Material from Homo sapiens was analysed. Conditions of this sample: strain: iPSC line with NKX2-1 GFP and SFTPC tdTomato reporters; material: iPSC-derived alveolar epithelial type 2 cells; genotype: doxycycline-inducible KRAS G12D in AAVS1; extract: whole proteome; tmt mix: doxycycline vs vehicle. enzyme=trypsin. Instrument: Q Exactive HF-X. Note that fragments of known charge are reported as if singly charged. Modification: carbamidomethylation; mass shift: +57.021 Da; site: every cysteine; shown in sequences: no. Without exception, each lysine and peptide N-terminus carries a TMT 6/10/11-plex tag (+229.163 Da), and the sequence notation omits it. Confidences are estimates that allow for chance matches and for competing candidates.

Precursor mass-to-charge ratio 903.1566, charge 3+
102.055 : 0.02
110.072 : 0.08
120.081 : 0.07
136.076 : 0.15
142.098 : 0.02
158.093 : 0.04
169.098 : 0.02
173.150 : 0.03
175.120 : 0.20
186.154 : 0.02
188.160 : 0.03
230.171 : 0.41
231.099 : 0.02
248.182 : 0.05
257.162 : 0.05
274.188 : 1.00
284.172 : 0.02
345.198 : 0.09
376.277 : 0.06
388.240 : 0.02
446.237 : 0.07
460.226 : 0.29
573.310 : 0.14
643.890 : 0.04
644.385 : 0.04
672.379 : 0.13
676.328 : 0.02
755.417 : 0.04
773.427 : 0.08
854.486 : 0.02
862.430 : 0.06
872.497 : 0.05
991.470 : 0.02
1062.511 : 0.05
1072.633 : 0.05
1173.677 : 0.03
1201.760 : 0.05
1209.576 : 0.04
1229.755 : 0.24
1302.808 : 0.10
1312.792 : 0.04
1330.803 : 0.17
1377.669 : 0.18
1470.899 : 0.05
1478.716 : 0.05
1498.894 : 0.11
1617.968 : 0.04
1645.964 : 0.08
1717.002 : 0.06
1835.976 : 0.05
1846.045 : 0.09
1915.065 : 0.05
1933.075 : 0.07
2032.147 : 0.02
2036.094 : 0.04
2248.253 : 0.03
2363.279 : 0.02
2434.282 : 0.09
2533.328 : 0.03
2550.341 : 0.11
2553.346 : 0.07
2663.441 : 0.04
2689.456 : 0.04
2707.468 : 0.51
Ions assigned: 274.188 = y2 | 2707.468 = prec | 230.171 = whole tag | 460.226 = b2 | 1229.755 = b7 | 175.120 = y1 | 1377.669 = y13 | 1330.803 = b8 | 573.310 = b3 | 672.379 = b4 | 1498.894 = b10 | 1302.808 = a8 | 1846.045 = b13 | 2434.282 = b19 | 345.198 = b1 | 1645.964 = b11 | 773.427 = b5 | 1933.075 = b14 | 446.237 = y4 | 120.081 = imm(F) | 1717.002 = b12 | 862.430 = y8 | 1201.760 = a7 | 1478.716 = y14 | 257.162 = y2-NH3 | 872.497 = b6 | 1470.899 = a10 | 1835.976 = y15 | 1062.511 = y10 | 1915.065 = b14-H2O | 644.385 = a4 | 1312.792 = b8-H2O | 1617.968 = a11 | 755.417 = b5-H2O | 2036.094 = y17 | 1209.576 = y11 | 158.093 = y1-NH3 | 2248.253 = y19 | 854.486 = b6-H2O | 676.328 = y6 | 2363.279 = y20 | 991.470 = y9 | 2032.147 = b15 | 169.098 = internal PA | 102.055 = imm(E) | 231.099 = internal TE
Best match: DDLVTVKTPAFAESVTEGDVR
ID confidence: 99%
Chemical formula: C113[13C]8H197N27[15N]2O40
Precursor error: -0.1 ppm
Share of listed intensity explained: 85%
Bonds covered: 17 of 20
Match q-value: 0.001